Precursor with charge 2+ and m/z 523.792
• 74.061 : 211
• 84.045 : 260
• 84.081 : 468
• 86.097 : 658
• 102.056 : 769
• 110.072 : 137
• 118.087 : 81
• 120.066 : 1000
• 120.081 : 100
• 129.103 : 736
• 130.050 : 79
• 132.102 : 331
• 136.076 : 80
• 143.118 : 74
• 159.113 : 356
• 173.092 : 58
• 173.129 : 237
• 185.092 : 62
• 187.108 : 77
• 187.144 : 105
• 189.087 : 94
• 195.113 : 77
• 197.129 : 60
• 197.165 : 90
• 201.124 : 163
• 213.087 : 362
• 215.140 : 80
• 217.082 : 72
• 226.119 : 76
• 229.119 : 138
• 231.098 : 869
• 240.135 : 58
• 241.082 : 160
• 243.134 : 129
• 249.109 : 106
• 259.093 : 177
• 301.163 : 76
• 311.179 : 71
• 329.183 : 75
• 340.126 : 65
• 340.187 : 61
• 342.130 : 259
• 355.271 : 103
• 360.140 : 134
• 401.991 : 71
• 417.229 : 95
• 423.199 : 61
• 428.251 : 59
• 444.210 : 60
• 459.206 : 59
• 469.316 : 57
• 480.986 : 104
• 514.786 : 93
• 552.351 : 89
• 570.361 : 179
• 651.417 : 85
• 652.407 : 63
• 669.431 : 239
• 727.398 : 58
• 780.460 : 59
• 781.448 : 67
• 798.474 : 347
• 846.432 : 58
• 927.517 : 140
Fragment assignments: T immonium = 74.061, E-H2O immonium = 84.045, K-NH3 immonium = 84.081, L/I immonium = 86.097, y1-H2O = 102.056, y1 = 120.066, int TV-CO = 173.129, int TV = 201.124, int VE = 229.119, y2-H2O = 231.098, int EE-H2O = 241.082, y2 = 249.109, int EE = 259.093, int LNT = 329.183, b3 = 355.271, y3-H2O = 360.140, int LNTV = 428.251, int NTVE = 444.210, y4-H2O = 459.206, b4 = 469.316, p-H2O++ = 514.786, b5-H2O = 552.351, b5 = 570.361, b6-H2O = 651.417, b6-NH3 = 652.407, b6 = 669.431, b7-H2O = 780.460, b7-NH3 = 781.448, b7 = 798.474, b8 = 927.517
Peptide call: KLLNTVEET, probability 99%
Elemental formula: C45H79N11O17 | Matched intensity: 62% | Bonds covered: 6 of 8 | Measured neutral mass: 1045.569 Da

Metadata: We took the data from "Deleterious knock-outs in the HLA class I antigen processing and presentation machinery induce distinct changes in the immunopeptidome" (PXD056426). The sample under study is from Homo sapiens. Recorded for this sample: strain: HAP1; material: cultured cells; extract: HLA class I immunopeptides (W6/32 immunoprecipitation). Digestion: none; peptides measured without protease treatment. Instrument: Q Exactive HF (fragmentation by HCD).